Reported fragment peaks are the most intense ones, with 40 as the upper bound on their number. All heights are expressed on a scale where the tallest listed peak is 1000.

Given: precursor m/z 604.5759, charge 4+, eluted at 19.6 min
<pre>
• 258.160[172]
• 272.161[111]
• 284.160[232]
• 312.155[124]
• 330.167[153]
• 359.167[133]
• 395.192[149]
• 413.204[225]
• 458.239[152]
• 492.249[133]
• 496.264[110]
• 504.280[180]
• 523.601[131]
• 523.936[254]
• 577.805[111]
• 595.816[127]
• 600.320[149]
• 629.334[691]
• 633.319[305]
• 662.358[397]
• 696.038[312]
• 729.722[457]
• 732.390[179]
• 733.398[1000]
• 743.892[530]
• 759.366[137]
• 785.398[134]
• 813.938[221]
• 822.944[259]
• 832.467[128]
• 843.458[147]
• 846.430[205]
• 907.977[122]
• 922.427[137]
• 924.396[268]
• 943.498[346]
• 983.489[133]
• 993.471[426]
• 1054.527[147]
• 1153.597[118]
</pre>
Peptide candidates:
#1 DLTTVAEAKPHVVAHNVETVER 0.90
Mods: none | Chemical formula: C104H171N31O35 | Intensity explained: 56% | Bond coverage: 14 of 21 | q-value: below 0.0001 | Protein: Lipoyl synthase (lipA, Q1D4N0) | Protein positions: 147-168 | Species: Myxococcus xanthus | Order not shown by the fragments: D1-L2, A8-K9, P10-V12, T19-R22
Peaks accounted for:
272.161 → int. TVA
312.155 → b3-H2O
330.167 → b3
413.204 → b4-H2O
492.249 → y8++
496.264 → y13+++
504.280 → y4
600.320 → p-NH3++++
629.334 → y17+++
633.319 → y5
662.358 → y18+++
696.038 → y19+++
729.722 → y20+++
732.390 → y6
743.892 → y13++
843.458 → y15++
846.430 → y7
907.977 → y16++
943.498 → y17++
983.489 → y8
1054.527 → y9
1153.597 → y10

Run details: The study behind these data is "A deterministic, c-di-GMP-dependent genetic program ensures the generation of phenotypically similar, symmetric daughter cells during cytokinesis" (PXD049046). This sample is of Myxococcus xanthus origin. Conditions of this sample: material: cells; treatment: biotin 100 µM and cephalexin 35 µg/ml; time: 4 h; medium: 1% CTT liquid medium; extract: streptavidin enrichment of biotinylated proteins, on-bead tryptic digest. Proteins were cut into peptides with trypsin. The mass spectrometer used was Orbitrap Exploris 480, with HCD as the fragmentation method.